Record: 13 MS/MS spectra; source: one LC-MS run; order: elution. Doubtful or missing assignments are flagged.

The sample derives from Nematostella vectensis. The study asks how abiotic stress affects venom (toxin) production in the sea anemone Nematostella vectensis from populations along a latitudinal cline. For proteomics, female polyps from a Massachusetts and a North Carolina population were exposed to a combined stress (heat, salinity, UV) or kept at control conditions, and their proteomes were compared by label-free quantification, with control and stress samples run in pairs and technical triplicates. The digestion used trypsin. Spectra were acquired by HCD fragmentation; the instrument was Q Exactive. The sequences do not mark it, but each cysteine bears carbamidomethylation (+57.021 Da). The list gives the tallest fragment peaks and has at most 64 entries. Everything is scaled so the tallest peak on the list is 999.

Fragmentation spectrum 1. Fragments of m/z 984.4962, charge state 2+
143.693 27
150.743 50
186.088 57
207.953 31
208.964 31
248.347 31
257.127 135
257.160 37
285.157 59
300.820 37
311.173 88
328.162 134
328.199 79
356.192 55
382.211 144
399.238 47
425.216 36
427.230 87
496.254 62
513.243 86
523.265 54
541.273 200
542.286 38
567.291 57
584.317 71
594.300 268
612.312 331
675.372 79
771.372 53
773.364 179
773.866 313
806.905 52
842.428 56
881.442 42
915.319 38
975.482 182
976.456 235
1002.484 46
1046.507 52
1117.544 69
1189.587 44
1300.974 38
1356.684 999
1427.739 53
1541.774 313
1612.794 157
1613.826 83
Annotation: 675.37 = y(6) | 975.48 = y(10) | 1046.51 = y(11) +A | 1117.54 = y(12) +A | 1356.68 = y(15) +PAA | 1427.74 = y(16) +A | 1541.77 = y(18) +GG | 771.37 = y(18)++ | 1612.79 = y(19) +A | 806.91 = y(19)++ | 842.43 = y(20)++ +A | 186.09 = b(3) +GGA | 285.16 = b(4) +V | 356.19 = b(5) +A | 427.23 = b(6) +A | 541.27 = b(8) +GG | 612.31 = b(9) +A | 773.36 = y(7)-NH3 | 523.27 = b(8)-H2O | 594.30 = b(9)-H2O | 257.16 = a(4) | 328.20 = a(5) | 399.24 = a(6) | 584.32 = a(9) | 257.13 = internal AAGG | 311.17 = internal APAA | 382.21 = internal PAAAA
Proposed sequence: GGAVAAGGAPAAAAAGGDAKAEEK
Probability correct: 90%

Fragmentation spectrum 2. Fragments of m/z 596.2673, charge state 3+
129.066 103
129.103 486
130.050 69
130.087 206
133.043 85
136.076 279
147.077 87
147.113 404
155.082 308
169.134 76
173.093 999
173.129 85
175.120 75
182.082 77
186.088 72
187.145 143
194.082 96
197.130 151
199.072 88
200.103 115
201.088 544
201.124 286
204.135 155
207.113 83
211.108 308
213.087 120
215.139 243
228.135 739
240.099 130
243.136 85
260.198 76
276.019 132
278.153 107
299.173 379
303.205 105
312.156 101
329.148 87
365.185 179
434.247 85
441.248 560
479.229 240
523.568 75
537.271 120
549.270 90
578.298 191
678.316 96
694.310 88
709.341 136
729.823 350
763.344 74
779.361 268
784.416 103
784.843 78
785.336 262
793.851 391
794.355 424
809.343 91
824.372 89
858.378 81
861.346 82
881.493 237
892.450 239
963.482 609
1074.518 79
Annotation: 147.11 = y(1) +K | 278.15 = y(2) +M | 365.19 = y(3) +S | 479.23 = y(4) +N | 578.30 = y(5) +V | 709.34 = y(6) +M | 824.37 = y(7) +D | 694.31 = y(11)++ | 729.82 = y(12)++ +A | 793.85 = y(13)++ +Q | 858.38 = y(14)++ +E | 201.09 = b(2) +AE | 329.15 = b(3) +Q | 129.10 = y(1)-H2O | 130.09 = y(1)-NH3 | 784.84 = y(13)-H2O++ | 785.34 = y(13)-NH3++ | 173.09 = a(2) | 136.08 = imm(Y) | 794.36 = y(13)++ M+1
Proposed sequence: AEQAERYDDMVNSMK
Probability correct: 99%

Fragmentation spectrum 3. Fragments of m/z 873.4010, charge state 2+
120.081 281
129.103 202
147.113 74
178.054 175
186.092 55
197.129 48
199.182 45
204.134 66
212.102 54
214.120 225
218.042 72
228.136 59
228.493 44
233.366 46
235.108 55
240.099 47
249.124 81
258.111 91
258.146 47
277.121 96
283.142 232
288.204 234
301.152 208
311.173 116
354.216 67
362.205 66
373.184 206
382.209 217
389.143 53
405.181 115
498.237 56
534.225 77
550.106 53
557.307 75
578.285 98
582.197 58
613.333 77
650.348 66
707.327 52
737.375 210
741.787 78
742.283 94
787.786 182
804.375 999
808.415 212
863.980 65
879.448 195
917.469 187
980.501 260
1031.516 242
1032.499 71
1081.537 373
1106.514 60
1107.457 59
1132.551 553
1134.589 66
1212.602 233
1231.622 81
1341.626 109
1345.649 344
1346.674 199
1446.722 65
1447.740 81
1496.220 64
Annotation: 147.11 = y(1) +K | 650.35 = y(6) | 737.38 = y(7) +S | 808.42 = y(8) +A | 879.45 = y(9) +A | 980.50 = y(10) +T | 1081.54 = y(11) +T | 1212.60 = y(12) +M | 1341.63 = y(13) +E | 277.12 = b(2) +FE | 405.18 = b(3) +Q | 534.23 = b(4) +E | 129.10 = y(1)-H2O | 258.15 = y(2)-H2O | 249.12 = a(2) | 120.08 = imm(F)
Proposed sequence: FEQEMTTAASSSSLEK
Probability correct: 99%

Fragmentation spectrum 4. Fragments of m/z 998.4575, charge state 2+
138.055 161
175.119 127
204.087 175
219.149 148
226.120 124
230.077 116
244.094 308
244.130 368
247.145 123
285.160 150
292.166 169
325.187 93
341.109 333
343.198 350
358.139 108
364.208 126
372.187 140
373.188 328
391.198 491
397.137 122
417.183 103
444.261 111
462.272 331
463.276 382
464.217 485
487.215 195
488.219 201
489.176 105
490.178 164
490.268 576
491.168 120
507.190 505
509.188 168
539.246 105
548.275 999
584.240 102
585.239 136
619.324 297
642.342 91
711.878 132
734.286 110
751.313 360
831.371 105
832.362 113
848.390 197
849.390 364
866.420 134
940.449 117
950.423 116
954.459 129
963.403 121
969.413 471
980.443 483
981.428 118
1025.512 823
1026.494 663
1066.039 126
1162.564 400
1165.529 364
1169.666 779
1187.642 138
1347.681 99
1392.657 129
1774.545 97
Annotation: 175.12 = y(1) +R | 391.20 = y(3) +SE | 1025.51 = y(9) | 1162.56 = y(10) +H | 244.13 = b(2) +DK | 832.36 = b(7) | 969.41 = b(8) +H | 373.19 = y(3)-H2O | 226.12 = b(2)-H2O
Proposed sequence: DKECDAIHPGYGFLSER as its M+2 isotope
Probability correct: 55%
Alternative assignments: anything else (45%)

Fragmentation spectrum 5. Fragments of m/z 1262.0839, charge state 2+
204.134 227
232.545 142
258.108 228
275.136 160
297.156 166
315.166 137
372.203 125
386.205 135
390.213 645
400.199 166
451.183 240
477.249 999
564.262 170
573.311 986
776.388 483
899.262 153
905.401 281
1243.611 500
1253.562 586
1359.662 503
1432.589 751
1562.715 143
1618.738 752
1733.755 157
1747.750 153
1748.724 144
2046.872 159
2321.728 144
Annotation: 204.13 = y(2) +GK | 390.21 = y(3) +W | 477.25 = y(4) +S | 776.39 = y(7) +EAV | 1359.66 = y(13) | 1618.74 = y(16) +GSD | 1733.76 = y(17) +D | 315.17 = b(3) +VNT | 386.21 = b(4) +A | 905.40 = b(8) | 1747.75 = b(17) | 2046.87 = b(20) +EAV | 372.20 = y(3)-H2O | 297.16 = b(3)-H2O | 1253.56 = p-NH3++ | 258.11 = internal QE
Proposed sequence: VNTAQEFDGSDSGARPDEAVSWGK
Probability correct: 90%

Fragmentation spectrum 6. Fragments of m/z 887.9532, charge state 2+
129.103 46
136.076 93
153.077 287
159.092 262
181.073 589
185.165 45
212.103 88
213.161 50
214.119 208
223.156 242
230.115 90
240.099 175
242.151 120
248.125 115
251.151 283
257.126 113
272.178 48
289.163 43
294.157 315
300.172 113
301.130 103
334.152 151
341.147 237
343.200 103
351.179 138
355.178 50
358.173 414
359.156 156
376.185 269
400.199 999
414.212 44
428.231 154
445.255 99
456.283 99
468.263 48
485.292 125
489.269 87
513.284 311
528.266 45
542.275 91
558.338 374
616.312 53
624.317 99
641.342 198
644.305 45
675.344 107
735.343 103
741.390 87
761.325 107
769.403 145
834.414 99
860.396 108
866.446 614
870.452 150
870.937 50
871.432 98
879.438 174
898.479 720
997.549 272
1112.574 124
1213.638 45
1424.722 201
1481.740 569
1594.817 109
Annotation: 289.16 = y(3) +GGR | 445.26 = y(5) +GV | 558.34 = y(6) +I | 898.48 = y(10) | 997.55 = y(11) +V | 1112.57 = y(12) +D | 1424.72 = y(15) +PNT | 1481.74 = y(16) +G | 1594.82 = y(17) +I | 181.07 = b(1) +[Carbamyl]-H | 294.16 = b(2) +I | 351.18 = b(3) +G | 428.23 = y(5)-NH3 | 761.33 = b(7)-NH3 | 860.40 = b(8)-NH3 | 153.08 = a(1) | 879.44 = p-NH3++ | 214.12 = internal GVG | 341.15 = internal PAGD
Proposed sequence: [Carbamyl]-HIGPNTDVPAGDIGVGGR
Probability correct: 90%

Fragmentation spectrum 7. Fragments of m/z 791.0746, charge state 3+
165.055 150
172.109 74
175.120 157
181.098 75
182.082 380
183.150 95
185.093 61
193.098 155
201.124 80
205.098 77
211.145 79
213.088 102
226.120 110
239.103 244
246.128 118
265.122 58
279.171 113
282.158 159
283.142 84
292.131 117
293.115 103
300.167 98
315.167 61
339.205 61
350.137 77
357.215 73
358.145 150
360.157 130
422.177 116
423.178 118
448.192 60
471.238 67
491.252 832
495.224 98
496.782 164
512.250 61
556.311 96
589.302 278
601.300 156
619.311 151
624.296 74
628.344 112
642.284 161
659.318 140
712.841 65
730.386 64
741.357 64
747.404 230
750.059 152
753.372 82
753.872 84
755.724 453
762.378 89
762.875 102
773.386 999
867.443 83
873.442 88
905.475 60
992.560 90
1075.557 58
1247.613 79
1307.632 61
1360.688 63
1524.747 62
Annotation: no assignments
Proposed sequence: unidentified

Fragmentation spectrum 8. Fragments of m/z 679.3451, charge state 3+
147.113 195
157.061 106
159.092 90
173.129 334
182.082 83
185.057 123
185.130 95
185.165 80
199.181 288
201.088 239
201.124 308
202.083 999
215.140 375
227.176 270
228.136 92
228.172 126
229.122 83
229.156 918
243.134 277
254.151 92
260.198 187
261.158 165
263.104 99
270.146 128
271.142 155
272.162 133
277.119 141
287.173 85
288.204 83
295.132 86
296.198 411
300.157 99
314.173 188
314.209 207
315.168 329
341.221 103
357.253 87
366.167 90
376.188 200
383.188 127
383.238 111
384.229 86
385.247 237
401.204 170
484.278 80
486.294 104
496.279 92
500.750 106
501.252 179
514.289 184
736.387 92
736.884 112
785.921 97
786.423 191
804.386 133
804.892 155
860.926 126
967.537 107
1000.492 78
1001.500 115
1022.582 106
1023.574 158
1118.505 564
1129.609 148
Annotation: 147.11 = y(1) +K | 260.20 = y(2) +L | 1118.51 = y(9) | 804.39 = y(13)++ | 860.93 = y(14)++ +I | 202.08 = b(2) +SN | 315.17 = b(3) +I | 185.06 = b(2)-NH3 | 287.17 = a(3) | 341.22 = internal NII | 376.19 = internal IFD | 159.09 = imm(W) | 804.89 = y(13)++ M+1
Proposed sequence: SNIIFDVKPWDDETDLK as its M+1 isotope
Probability correct: 90%

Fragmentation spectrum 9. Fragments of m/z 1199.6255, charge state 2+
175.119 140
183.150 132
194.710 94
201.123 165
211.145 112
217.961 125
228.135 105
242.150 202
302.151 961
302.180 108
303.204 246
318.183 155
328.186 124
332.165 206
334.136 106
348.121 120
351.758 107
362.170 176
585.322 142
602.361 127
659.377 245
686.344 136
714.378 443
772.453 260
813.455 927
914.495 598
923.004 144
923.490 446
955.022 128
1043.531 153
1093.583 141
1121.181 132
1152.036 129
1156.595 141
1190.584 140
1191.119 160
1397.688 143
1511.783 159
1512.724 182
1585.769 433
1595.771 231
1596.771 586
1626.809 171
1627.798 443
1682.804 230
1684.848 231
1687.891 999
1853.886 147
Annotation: 303.20 = y(3) +GVK | 602.36 = y(6) +GLE | 659.38 = y(7) +G | 772.45 = y(8) +I | 1585.77 = y(15) | 1684.85 = y(16) +V | 714.38 = b(6) | 813.46 = b(7) +V | 1853.89 = b(17) | 585.32 = y(6)-NH3 | 1191.12 = p-NH3++ | 228.14 = internal IGG | 328.19 = internal VVE
Proposed sequence: RETVVEVPNVSWDDIGGLEGVK
Probability correct: 90%

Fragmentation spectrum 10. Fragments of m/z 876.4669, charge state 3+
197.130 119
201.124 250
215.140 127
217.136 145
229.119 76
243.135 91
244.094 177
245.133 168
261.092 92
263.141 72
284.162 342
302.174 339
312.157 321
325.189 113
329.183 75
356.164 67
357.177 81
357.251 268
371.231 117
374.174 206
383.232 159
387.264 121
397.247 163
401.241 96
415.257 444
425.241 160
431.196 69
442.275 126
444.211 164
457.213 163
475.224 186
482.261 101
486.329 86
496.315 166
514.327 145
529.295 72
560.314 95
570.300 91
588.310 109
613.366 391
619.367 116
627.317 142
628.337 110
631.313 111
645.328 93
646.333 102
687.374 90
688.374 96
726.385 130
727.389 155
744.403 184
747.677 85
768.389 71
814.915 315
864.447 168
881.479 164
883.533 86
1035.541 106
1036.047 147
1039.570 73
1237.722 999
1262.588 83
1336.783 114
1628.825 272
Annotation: 1262.59 = y(11) | 1628.83 = y(15) | 814.92 = y(15)++ | 864.45 = y(16)++ +V | 1035.54 = y(20)++ | 201.12 = b(2) +SL | 329.18 = b(3) +Q | 444.21 = b(4) +D | 312.16 = b(3)-NH3 | 768.39 = b(8)-H2O | 881.48 = b(9)-H2O | 1036.05 = y(20)++ M+1
Proposed sequence: SLQDLGATIVPVGIGDDVSKEELDR as its M+1 isotope
Probability correct: 90%

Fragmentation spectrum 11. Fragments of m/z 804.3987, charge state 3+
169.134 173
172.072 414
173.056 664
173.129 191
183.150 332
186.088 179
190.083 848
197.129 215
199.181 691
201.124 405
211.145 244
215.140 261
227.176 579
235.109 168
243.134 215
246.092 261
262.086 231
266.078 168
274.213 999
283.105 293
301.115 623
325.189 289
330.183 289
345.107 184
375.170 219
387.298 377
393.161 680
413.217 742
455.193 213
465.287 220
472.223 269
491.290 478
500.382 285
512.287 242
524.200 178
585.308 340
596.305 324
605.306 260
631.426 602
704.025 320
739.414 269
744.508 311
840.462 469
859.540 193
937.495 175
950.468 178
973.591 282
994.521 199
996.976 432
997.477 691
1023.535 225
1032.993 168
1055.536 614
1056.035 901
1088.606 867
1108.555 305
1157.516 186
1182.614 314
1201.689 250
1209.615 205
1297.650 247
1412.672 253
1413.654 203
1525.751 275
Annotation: 413.22 = y(3) +HEK | 512.29 = y(4) +V | 739.41 = y(6) +NL | 840.46 = y(7) +T | 1182.61 = y(11) | 1297.65 = y(12) +D | 1412.67 = y(13) +D | 1525.75 = y(14) +L | 950.47 = y(17)++ +NM[Oxidation]I | 1055.54 = y(19)++ +PL | 704.03 = y(19)+++ | 173.06 = b(2) +DG | 301.12 = b(3) +Q | 1023.54 = y(19)-CH4SO++ | 283.11 = b(3)-H2O | 325.19 = internal PLN | 345.11 = internal DDGG | 375.17 = internal LNM[Oxidation] | 472.22 = internal PLNM[Oxidation] | 585.31 = internal PLNM[Oxidation]I | 1056.04 = y(19)++ M+1
Proposed sequence: DGQPLNM[Oxidation]ILDDGGDLTNLVHEK as its M+1 isotope
Probability correct: 98%

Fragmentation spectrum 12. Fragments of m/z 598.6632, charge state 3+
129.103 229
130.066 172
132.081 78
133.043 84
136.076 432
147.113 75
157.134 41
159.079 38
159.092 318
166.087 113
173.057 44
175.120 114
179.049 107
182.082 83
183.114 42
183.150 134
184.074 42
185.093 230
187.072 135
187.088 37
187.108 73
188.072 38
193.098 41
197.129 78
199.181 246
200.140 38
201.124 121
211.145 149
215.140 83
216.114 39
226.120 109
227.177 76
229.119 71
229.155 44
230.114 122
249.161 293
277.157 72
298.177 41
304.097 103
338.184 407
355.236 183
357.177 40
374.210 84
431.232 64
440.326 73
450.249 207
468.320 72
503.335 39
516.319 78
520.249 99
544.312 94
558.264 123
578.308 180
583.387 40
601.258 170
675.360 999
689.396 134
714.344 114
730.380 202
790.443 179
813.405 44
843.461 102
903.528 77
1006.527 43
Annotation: 175.12 = y(1) +R | 450.25 = y(4) +GFA | 578.31 = y(5) +Q | 675.36 = y(6) +P | 338.18 = y(6)++ | 277.16 = b(2) +LY | 374.21 = b(3) +P | 1006.53 = b(9) | 249.16 = a(2) | 357.18 = internal GLGE | 431.23 = internal PLYG | 544.31 = internal PLYGL | 136.08 = imm(Y)
Proposed sequence: LYPLYGLGEIPQGFAR
Probability correct: 90%

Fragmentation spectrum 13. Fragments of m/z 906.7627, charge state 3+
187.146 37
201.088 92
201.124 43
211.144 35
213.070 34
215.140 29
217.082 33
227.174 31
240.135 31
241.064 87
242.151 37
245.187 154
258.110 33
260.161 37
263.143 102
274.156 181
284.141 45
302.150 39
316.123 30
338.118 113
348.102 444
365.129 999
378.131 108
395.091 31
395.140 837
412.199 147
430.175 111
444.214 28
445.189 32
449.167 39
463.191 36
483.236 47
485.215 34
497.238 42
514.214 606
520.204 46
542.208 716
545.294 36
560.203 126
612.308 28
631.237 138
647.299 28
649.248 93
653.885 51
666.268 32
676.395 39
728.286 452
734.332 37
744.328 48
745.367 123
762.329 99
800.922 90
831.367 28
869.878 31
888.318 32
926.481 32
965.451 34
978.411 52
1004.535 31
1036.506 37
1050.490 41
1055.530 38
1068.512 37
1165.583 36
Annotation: 245.19 = y(2) +LI | 676.40 = y(6) | 926.48 = y(8) +SY | 1055.53 = y(9) +E | 201.09 = b(2) +EA | 463.19 = b(4) +FD | 649.25 = b(6) +DA | 762.33 = b(7) +I | 978.41 = b(9) +SE | 560.20 = b(5)-H2O | 631.24 = b(6)-H2O | 744.33 = b(7)-H2O
Proposed sequence: EAFDDAISELDSLQEESYKDSTLI
Probability correct: 90%